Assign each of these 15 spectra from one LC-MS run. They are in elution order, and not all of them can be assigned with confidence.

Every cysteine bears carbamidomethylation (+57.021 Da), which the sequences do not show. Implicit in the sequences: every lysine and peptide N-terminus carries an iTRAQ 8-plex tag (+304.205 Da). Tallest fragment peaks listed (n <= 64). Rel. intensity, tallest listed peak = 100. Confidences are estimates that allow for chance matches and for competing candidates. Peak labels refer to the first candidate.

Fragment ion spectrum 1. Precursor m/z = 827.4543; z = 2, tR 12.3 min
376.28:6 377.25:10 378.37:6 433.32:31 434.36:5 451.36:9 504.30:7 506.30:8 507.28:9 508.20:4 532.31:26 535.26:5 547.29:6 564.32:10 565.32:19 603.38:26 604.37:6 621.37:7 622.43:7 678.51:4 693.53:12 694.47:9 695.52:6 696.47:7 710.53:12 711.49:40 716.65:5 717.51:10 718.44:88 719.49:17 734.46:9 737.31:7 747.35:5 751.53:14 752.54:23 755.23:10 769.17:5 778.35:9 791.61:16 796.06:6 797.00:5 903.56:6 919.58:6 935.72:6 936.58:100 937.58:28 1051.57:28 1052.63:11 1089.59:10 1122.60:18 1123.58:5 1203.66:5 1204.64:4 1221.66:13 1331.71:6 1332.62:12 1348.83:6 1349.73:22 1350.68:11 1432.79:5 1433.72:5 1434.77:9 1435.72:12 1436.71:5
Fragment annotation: y1 +K (451.36), y2 +N (565.32), y3 +E (694.47), y4 +G (751.53), y6 +GQ (936.58), y7 +N[Deamidated] (1051.57), y8 +A (1122.60), y9 +V (1221.66), b1 +Q (433.32), b2 +V (532.31), b3 +A (603.38), b4 +N[Deamidated] (718.44), b6 +GQ (903.56), b8 +GE (1089.59), y2-H2O (547.29), y4-NH3 (734.46), y6-NH3 (919.58), a2 (504.30), b3 M+1 (604.37), b4 M+1 (719.49), y6 M+1 (937.58), y7 M+1 (1052.63), y8 M+1 (1123.58)
Leading candidate: QVAN[Deamidated]GQGENK (secure, 98%)
Modified residues: deamidation on N4
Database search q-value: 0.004
Residues whose order the peaks leave open: G5-Q6

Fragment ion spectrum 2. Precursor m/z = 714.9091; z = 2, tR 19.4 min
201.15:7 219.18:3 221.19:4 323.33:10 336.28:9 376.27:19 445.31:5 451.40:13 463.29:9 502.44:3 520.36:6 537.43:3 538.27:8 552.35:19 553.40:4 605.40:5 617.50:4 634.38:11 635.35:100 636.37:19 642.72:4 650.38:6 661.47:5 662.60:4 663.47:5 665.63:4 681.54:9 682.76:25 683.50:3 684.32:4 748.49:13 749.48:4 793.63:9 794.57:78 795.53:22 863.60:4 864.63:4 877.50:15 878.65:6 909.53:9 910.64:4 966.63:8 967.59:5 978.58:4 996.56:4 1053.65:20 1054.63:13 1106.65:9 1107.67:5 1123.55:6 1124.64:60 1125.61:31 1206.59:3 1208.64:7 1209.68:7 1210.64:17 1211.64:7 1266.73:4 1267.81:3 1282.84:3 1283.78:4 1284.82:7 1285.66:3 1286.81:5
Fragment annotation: y1 +K (451.40), y2 +T (552.35), y3 +E (681.54), y4 +L (794.57), y5 +N[Deamidated] (909.53), y6 +G (966.63), y7 +S (1053.65), b1 +A (376.27), b2 +S (463.29), b3 +G (520.36), b4 +N[Deamidated] (635.35), b5 +L (748.49), b6 +E (877.50), b7 +T (978.58), y3-H2O (663.47), b2-H2O (445.31), b3-H2O (502.44), b4-H2O (617.50), y2 M+1 (553.40), b4 M+1 (636.37), b5 M+1 (749.48), y4 M+1 (795.53), b6 M+1 (878.65), y5 M+1 (910.64), y6 M+1 (967.59), y7 M+1 (1054.63)
Leading candidate: ASGN[Deamidated]LETK (probable, 90%); ASGN[Deamidated]IETK (outside chance, 10%)
Modified residues: deamidation on N4
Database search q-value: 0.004
Residues whose order the peaks leave open: none

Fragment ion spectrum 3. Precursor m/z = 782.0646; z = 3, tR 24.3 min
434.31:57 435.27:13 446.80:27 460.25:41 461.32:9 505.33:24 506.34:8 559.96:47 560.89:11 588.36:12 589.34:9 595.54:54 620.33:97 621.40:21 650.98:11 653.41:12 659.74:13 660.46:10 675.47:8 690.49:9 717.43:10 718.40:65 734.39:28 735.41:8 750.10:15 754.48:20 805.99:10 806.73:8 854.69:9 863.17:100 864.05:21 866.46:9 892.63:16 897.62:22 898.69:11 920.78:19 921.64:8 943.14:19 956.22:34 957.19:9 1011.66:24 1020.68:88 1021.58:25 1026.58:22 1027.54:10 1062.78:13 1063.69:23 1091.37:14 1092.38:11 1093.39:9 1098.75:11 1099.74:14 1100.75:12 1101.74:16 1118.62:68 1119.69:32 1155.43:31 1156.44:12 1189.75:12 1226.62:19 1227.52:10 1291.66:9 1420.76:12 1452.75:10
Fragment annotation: y4 (460.25), y5 +K (892.63), y5(2+) (446.80), y6 +E (1021.58), y7 +P (1118.62), y7(2+) (559.96), y8 +A (1189.75), y8(2+) (595.54), y11(2+) +YEE (805.99), y12(2+) +N (863.17), y13(2+) +N[Deamidated] (920.78), y14(2+) +A (956.22), b1 +E (434.31), b2 +A (505.33), b3 +N[Deamidated] (620.33), b4 +N (734.39), b6 +YE (1026.58), b7 +E (1155.43), b8 +A (1226.62), b10 +PE (1452.75), b11(2+) +K (943.14), b9-H2O(2+) (653.41), b1 M+1 (435.27), y4 M+1 (461.32), b2 M+1 (506.34), b3 M+1 (621.40), b4 M+1 (735.41), b6 M+1 (1027.54), y7 M+1 (1119.69), b7 M+1 (1156.44), b8 M+1 (1227.52)
Leading candidate: EAN[Deamidated]NYEEAPEKPTSR (probable, 95%)
Modified residues: deamidation on N3
Residues whose order the peaks leave open: Y5-E6, P12-R15

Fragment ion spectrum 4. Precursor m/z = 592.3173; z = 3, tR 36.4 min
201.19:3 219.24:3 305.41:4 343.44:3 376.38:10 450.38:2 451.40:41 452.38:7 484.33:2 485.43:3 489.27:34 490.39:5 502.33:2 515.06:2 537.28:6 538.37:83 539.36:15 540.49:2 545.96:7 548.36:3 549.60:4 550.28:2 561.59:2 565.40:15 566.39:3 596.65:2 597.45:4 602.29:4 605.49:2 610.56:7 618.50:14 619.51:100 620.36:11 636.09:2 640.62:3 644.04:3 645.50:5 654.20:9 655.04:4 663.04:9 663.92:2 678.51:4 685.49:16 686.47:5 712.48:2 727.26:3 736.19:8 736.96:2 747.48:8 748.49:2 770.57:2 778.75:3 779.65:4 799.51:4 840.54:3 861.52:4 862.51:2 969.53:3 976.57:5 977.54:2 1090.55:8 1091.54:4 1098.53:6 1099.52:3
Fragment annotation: y1 +K (451.40), y2 +S (538.37), y3 +F (685.49), y4 +N (799.51), y6(2+) +N[Deamidated]N (515.06), y8(2+) +EE (644.04), b1 +A (376.38), b3 +IE (618.50), b4 +E (747.48), b5 +N[Deamidated] (862.51), b6 +N (976.57), b7 +N (1090.55), b7(2+) (545.96), b8(2+) +F (619.51), b9(2+) +S (663.04), b9-H2O(2+) (654.20), y1 M+1 (452.38), y2 M+1 (539.36), y3 M+1 (686.47), b4 M+1 (748.49), b6 M+1 (977.54), b7 M+1 (1091.54)
Leading candidate: AIEEN[Deamidated]NNFSK (outside chance, 35%); AIEENN[Deamidated]NFSK (outside chance, 30%); ALEENN[Deamidated]NFSK (outside chance, 30%)

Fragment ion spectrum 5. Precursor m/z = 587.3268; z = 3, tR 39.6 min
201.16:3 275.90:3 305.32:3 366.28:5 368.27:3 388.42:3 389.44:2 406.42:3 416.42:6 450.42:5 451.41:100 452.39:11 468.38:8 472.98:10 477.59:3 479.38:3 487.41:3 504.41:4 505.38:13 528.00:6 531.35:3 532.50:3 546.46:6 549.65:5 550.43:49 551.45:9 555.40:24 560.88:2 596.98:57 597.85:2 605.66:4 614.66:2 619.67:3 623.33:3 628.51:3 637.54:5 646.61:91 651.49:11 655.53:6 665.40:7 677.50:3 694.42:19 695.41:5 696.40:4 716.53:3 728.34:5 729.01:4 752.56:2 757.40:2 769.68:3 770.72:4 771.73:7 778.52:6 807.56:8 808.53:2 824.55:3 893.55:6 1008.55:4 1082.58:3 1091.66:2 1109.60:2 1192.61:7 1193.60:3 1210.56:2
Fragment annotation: y1 +K (451.41), y2 +V (550.43), y3 +T (651.49), y4 +T (752.56), y8(2+) (628.51), b1 +T (406.42), b2 +V (505.38), b3 +C (665.40), b4 +L (778.52), b5 +D (893.55), b6 +D (1008.55), b7 +T (1109.60), b7(2+) (555.40), b8 +T (1210.56), b9(2+) +V (655.53), b2-H2O (487.41), b8-H2O (1192.61), b8-H2O(2+) (596.98), b9-H2O(2+) (646.61), y1 M+1 (452.39), y2 M+1 (551.45), b8-H2O M+1 (1193.60)
Leading candidate: TVCLDDTTVK (secure, 99%)
Modified residues: only the fixed ones
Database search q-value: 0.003
Specificity: one end was not made by the enzyme
Residues whose order the peaks leave open: none

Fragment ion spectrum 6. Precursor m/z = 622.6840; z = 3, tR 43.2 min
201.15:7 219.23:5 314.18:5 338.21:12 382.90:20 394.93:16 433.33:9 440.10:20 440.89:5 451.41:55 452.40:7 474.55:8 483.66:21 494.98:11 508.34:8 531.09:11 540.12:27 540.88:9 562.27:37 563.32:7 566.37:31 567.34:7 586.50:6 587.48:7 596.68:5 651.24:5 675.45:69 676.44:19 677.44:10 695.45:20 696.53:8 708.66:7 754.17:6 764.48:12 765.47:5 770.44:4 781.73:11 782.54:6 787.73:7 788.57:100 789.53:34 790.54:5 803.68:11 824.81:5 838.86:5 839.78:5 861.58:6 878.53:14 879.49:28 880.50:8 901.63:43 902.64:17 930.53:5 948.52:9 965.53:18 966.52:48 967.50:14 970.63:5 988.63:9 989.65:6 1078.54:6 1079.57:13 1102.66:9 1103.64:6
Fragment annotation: y1 +K (451.41), y2 +D (566.37), y3 +E (695.45), y4 +S[Dehydrated] (764.48), y4(2+) (382.90), y5 +N (878.53), y5(2+) (440.10), y6 +S (965.53), y6(2+) (483.66), y7 +L (1078.54), y7(2+) (540.12), y8(2+) +I (596.68), b1 +Q (433.33), b2 +E (562.27), b3 +L (675.45), b3(2+) (338.21), b4 +I (788.57), b4(2+) (394.93), b5 +L (901.63), b6 +S (988.63), b6(2+) (494.98), b7 +N (1102.66), b8(2+) +S[Dehydrated] (586.50), y6-NH3 (948.52), y6-H2O(2+) (474.55), y8-H2O(2+) (587.48), b4-H2O (770.44), b6-H2O (970.63), y1 M+1 (452.40), b2 M+1 (563.32), y2 M+1 (567.34), b3 M+1 (676.44), y3 M+1 (696.53), y4 M+1 (765.47), b4 M+1 (789.53), b5 M+1 (902.64), b6 M+1 (989.65), b7 M+1 (1103.64)
Leading candidate: QELILSNS[Dehydrated]EDK (probable, 85%); something unlisted (outside chance, 15%)
Modified residues: dehydration on S8
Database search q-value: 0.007
Residues whose order the peaks leave open: none

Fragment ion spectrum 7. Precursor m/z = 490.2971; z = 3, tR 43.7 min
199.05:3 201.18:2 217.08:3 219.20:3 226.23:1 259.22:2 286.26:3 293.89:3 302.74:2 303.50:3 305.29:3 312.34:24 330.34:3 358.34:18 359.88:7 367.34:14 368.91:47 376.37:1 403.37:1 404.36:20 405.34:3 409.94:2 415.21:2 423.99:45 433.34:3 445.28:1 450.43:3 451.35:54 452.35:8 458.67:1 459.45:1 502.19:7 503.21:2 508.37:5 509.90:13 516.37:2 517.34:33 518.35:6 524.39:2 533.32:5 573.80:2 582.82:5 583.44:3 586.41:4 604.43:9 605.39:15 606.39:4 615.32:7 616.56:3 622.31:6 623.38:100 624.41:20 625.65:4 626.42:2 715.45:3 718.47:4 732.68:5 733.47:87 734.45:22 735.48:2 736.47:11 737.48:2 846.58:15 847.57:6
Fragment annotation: y1 +K (451.35), y2 +G (508.37), y3 +N[Deamidated] (623.38), y3(2+) (312.34), y4 +L (736.47), y4(2+) (368.91), y7(2+) +ISE (533.32), b1 +V (404.36), b2 +I (517.34), b3 +S (604.43), b4 +E (733.47), b4(2+) (367.34), b5 +L (846.58), b5(2+) (423.99), b7(2+) +N[Deamidated]G (509.90), y3-H2O (605.39), b3-H2O (586.41), b4-H2O (715.45), b4-H2O(2+) (358.34), b1 M+1 (405.34), y1 M+1 (452.35), b2 M+1 (518.35), y3 M+1 (624.41), b4 M+1 (734.45), y4 M+1 (737.48), b5 M+1 (847.57)
Leading candidate: VISELN[Deamidated]GK (secure, 99%)
Modified residues: deamidation on N6
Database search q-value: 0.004
Residues whose order the peaks leave open: none

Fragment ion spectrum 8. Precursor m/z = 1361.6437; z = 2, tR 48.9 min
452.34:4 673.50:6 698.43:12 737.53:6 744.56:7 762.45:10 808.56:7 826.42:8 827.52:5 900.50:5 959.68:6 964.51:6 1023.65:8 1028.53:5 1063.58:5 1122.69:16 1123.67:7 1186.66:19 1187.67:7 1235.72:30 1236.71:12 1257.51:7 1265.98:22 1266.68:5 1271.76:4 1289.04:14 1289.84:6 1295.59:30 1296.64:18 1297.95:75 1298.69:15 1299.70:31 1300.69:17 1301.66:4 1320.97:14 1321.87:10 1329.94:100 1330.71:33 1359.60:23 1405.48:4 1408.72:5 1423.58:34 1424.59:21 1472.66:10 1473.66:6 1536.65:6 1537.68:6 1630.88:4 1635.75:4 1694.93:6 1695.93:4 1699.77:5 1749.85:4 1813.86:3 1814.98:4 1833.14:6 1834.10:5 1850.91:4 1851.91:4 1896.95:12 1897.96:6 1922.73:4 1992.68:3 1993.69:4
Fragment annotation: y6 (826.42), y8 +SD (1028.53), y12 (1423.58), y13 +L (1536.65), y14 +Y (1699.77), y15 +N (1813.86), b1 +M[Oxidation] (452.34), b4 +LTA (737.53), b5 +A (808.56), b7 +TN (1023.65), b8 +Y (1186.66), b9 +L (1299.70), b13 (1694.93), b15 +SD (1896.95), a9 (1271.76), y6 M+1 (827.52), b8 M+1 (1187.67), b9 M+1 (1300.69), y12 M+1 (1424.59), y13 M+1 (1537.68), b13 M+1 (1695.93), y15 M+1 (1814.98), b15 M+1 (1897.96)
Leading candidate: M[Oxidation]LTAATNYLPAQVSDMM[Dioxidation]NQDR (outside chance, 20%); M[Oxidation]LTAATNYLPAQVSDM[Dioxidation]MNQDR (outside chance, 15%); something unlisted (favoured, 65%)

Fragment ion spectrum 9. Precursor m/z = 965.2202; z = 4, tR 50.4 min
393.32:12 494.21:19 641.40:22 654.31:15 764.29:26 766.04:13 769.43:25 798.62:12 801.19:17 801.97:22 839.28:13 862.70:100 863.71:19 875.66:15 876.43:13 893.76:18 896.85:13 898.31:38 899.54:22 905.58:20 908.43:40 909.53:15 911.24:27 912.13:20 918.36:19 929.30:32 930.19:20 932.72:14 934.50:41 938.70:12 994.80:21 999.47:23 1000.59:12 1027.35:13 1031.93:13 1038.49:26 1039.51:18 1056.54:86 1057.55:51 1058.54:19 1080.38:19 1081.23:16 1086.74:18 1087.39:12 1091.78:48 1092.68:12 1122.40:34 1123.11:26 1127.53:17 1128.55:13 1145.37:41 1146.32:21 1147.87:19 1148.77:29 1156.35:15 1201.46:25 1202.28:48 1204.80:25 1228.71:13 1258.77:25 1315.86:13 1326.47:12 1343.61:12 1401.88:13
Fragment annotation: y3 +AM[Oxidation]R (393.32), y4 +T (494.21), y5 +F (641.40), y6 +Q (769.43), y7 +E (898.31), y8 +T (999.47), y9 +G (1056.54), y10 +A (1127.53), y11 +T (1228.71), y12 +D (1343.61), b8(2+) (798.62), b9(2+) +Q (862.70), b13(2+) (1145.37), b16(2+) +ILD (1315.86), b18(2+) +TA (1401.88), y9-H2O (1038.49), y8 M+1 (1000.59), y9 M+1 (1057.55), y10 M+1 (1128.55)
Leading candidate: KQVEVDCQQCM[Dioxidation]LEILDTAGTEQFTAM[Oxidation]R (probable, 85%); something unlisted (outside chance, 15%)
Modified residues: dioxidation on M11 and oxidation on M26
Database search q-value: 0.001
Residues whose order the peaks leave open: K1-Q8, C10-E13, A25-R27

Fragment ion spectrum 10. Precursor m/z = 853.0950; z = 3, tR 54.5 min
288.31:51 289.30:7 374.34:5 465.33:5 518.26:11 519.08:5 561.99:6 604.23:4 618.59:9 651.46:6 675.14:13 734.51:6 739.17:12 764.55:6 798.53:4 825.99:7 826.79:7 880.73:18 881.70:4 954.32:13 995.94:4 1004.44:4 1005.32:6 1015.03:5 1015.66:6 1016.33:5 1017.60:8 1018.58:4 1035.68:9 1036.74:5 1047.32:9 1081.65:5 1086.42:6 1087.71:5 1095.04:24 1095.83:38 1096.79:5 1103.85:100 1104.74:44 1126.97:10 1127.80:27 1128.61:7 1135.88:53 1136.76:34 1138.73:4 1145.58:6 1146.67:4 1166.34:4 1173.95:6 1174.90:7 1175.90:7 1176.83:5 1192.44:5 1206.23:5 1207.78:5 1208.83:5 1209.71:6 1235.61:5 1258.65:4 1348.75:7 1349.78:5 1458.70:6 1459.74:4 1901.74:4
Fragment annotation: y2 +LR (288.31), y6 (798.53), y9 +D[Dehydrated]GE (1081.65), y10 +Q (1209.71), y18(2+) (1047.32), b1 +C (465.33), b4 +SVI (764.55), b6 +RD (1035.68), b6(2+) (518.26), b7(2+) +S (561.99), b8 +L (1235.61), b8(2+) (618.59), b9 +L (1348.75), b9(2+) (675.14), b10(2+) +Q (739.17), b13(2+) +D[Dehydrated]GE (880.73), b17(2+) (1135.88), b6-H2O (1017.60), a8 (1207.78), y16(2+) or b14(2+) (954.32), b17-H2O(2+) or b17-NH3(2+) (1126.97), b6 M+1 (1036.74), b9 M+1 (1349.78)
Leading candidate: CSVIRDSLLQD[Dehydrated]GEFTM[Oxidation]DLR (favoured, 65%); CSVIRDSLLQDGE[Dehydrated]FTM[Oxidation]DLR (outside chance, 20%)

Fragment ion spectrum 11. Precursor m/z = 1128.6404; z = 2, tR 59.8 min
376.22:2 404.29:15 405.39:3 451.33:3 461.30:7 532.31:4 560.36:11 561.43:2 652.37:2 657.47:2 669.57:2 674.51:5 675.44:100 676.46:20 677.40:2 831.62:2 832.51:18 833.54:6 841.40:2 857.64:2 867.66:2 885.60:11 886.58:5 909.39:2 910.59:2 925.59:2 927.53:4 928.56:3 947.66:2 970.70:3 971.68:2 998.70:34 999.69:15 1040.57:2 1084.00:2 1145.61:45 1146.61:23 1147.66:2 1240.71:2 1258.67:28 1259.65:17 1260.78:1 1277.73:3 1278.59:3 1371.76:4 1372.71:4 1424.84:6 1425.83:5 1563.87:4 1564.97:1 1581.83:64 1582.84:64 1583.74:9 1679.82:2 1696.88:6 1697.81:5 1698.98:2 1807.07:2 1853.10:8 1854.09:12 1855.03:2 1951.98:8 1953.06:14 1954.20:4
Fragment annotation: y1 +K (451.33), y3 +YW[Dioxidation] (832.51), y6 +PTD (1145.61), y7 +I (1258.67), y8 +I (1371.76), y10 +PL (1581.83), y11 +D (1696.88), y13 +GV (1853.10), b1 +V (404.29), b2 +G (461.30), b3 +V (560.36), b4 +D (675.44), b6 +PL (885.60), b7 +I (998.70), b11 (1424.84), y10-H2O (1563.87), b6-H2O (867.66), a3 (532.31), a7 (970.70), b1 M+1 (405.39), b3 M+1 (561.43), b4 M+1 (676.46), y3 M+1 (833.54), b6 M+1 (886.58), b7 M+1 (999.69), y6 M+1 (1146.61), y7 M+1 (1259.65), y8 M+1 (1372.71), b11 M+1 (1425.83), y10-H2O M+1 (1564.97), y10 M+1 (1582.84), y11 M+1 (1697.81), y13 M+1 (1854.09)
Leading candidate: VGVDPLIIPTDYW[Dioxidation]K (probable, 90%)
Modified residues: dioxidation on W13
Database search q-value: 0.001
Residues whose order the peaks leave open: P5-L6, P9-D11, Y12-W13

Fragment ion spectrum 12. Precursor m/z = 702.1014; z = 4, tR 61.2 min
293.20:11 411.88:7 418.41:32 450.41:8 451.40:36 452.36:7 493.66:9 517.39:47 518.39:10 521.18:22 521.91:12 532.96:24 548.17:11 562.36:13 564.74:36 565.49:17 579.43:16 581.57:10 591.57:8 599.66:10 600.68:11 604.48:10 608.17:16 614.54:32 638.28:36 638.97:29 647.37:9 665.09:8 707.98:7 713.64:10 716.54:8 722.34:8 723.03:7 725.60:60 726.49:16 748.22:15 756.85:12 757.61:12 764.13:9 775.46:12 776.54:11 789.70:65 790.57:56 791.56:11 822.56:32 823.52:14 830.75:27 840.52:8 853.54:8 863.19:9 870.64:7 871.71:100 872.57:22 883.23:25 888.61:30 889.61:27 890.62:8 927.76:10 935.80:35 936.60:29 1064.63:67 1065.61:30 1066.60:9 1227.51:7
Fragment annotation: y1 +K (451.40), y2 +Q (579.43), y3 +M[Oxidation] (726.49), y10(2+) (725.60), y11(2+) +E (789.70), y12(2+) +Y (871.71), b1 +I (418.41), b2 +V (517.39), b3 +S (604.48), b4 +W[Dioxidation] (822.56), b4(2+) (411.88), b6 +LE (1064.63), b7(2+) +Y (614.54), b9(2+) +ES (722.34), b12(2+) +SFS (883.23), y10-H2O(2+) (716.54), b9-H2O(2+) (713.64), y13(2+) or b5 (935.80), y1 M+1 (452.36), b2 M+1 (518.39), b4 M+1 (823.52), b6 M+1 (1065.61)
Leading candidate: IVSW[Dioxidation]LEYESSFSGEEM[Oxidation]QK (probable, 85%); something unlisted (outside chance, 15%)
Modified residues: dioxidation on W4 and oxidation on M16
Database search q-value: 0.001
Residues whose order the peaks leave open: L5-E6, S10-S12, G13-E15

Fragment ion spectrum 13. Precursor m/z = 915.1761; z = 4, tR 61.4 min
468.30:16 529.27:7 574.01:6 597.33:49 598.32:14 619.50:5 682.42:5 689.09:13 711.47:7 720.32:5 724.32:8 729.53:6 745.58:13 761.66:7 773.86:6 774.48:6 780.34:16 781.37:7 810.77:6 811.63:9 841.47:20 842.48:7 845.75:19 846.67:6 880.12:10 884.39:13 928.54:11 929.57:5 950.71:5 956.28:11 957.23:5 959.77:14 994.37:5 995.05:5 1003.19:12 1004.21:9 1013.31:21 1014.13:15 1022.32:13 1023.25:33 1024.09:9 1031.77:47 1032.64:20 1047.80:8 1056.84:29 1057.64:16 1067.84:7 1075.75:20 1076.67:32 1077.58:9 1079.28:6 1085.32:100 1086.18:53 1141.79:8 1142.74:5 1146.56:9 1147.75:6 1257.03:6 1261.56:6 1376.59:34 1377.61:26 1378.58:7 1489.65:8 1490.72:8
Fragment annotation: none made
Leading candidate: unknown

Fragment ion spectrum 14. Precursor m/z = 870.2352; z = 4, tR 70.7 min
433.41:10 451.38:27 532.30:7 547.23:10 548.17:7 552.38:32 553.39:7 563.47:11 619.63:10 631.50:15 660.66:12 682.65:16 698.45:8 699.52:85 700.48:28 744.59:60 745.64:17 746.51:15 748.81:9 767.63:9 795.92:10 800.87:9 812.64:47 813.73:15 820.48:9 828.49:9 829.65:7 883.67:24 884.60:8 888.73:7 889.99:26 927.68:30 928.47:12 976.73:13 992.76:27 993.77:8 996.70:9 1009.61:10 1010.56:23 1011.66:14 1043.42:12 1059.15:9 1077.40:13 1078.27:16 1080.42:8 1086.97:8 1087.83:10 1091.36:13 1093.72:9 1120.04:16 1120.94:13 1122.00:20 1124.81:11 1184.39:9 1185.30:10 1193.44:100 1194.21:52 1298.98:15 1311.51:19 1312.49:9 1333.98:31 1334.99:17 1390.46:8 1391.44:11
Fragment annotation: y1 +K (451.38), y2 +T (552.38), y3 +F (699.52), y4 +I (812.64), y5 +A (883.67), y6 +L (996.70), y7 +P (1093.72), y14(2+) (992.76), y21(2+) (1311.51), b2 +QV (532.30), b3 +V (631.50), b4 +L (744.59), b8 (1124.81), b16(2+) (1009.61), b17(2+) +Y (1091.36), b19(2+) +GM[Oxidation] (1193.44), b22(2+) +PLA (1333.98), b23(2+) +I (1390.46), b19-H2O(2+) (1184.39), b1 or y1-H2O (433.41), y2 M+1 (553.39), y3 M+1 (700.48), b4 M+1 (745.64), y4 M+1 (813.73), y5 M+1 (884.60)
Leading candidate: QVVLIPGLISGLEEDQYGM[Oxidation]PLAIFTK + a sodium ion in place of a proton (+21.982 Da) (site open) (probable, 85%); something unlisted (outside chance, 15%)

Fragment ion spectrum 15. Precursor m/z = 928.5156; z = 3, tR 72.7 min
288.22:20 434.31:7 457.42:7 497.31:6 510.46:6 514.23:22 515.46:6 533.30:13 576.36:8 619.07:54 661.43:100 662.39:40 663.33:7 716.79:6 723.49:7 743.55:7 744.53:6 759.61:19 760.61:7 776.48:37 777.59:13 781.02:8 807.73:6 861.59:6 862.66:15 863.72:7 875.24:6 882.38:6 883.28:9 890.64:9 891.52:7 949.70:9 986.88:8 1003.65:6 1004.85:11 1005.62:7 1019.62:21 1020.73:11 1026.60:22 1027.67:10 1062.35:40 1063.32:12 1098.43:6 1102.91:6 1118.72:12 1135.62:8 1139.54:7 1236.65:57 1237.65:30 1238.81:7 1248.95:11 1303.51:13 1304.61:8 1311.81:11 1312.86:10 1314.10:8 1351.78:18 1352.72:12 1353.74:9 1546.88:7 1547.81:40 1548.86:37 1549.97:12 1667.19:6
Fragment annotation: none made
Leading candidate: none found

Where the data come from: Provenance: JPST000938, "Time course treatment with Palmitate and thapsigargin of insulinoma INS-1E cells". Species: Rattus rattus. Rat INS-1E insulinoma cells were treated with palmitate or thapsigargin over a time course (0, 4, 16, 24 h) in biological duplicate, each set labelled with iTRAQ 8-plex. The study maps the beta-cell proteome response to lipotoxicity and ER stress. Experimental condition: material: INS-1E insulinoma cells; strain: INS-1E. Enzyme: trypsin. Measured on LTQ Orbitrap Velos (CID). Fragments were measured at unit resolution, so match them within 0.5 m/z.